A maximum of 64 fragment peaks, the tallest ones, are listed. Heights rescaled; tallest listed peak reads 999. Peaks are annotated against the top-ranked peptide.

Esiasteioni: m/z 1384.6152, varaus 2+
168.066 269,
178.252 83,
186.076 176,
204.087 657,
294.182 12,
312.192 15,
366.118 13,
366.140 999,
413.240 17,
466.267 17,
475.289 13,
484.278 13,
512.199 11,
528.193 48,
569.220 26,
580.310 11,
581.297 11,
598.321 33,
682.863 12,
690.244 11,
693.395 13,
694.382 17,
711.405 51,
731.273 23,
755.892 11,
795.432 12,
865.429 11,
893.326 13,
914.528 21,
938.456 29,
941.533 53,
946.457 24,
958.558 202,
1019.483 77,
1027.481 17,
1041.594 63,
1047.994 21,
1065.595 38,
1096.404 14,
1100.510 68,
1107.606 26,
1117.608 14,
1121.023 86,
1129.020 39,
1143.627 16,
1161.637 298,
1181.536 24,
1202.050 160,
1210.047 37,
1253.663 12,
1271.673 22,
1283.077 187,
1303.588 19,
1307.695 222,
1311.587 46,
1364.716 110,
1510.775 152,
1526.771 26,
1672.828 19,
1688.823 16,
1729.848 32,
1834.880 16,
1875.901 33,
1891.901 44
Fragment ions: 168.066 = HexNAc-2H2O oxonium, 186.076 = HexNAc-H2O oxonium, 204.087 = HexNAc oxonium, 294.182 = b3-H2O, 312.192 = b3, 366.140 = HexHexNAc oxonium, 413.240 = b4, 466.267 = b5-H2O, 475.289 = y4, 484.278 = b5, 512.199 = HexHexNAcFuc oxonium, 528.193 = Hex2HexNAc oxonium, 580.310 = b6-H2O, 581.297 = b6-NH3, 598.321 = b6, 682.863 = Y2^2, 693.395 = b7-H2O, 694.382 = b7-NH3, 711.405 = b7, 755.892 = Y2+Fuc^2, 795.432 = b8-NH3, 958.558 = Y0, 1161.637 = Y1, 1307.695 = Y1+Fuc, 1364.716 = Y2, 1510.775 = Y2+Fuc, 1526.771 = Y3, 1688.823 = Y4
Peptide: TPLTAN[Glycan:HexNAc5Hex4Fuc1]ITK, 0.90
Modified residues: an N-glycan of composition HexNAc5Hex4Fuc1 on N6
Molecular formula: C112H190N16O63
Calculated mass: 2767.2156 Da
Bonds covered: 5 of 8
Order not fixed by the main ion series: T1-L3, T8-K9

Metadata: Species sampled: Homo sapiens. The peptides come from proteins digested with trypsin. Measured on Orbitrap Fusion Lumos (HCD).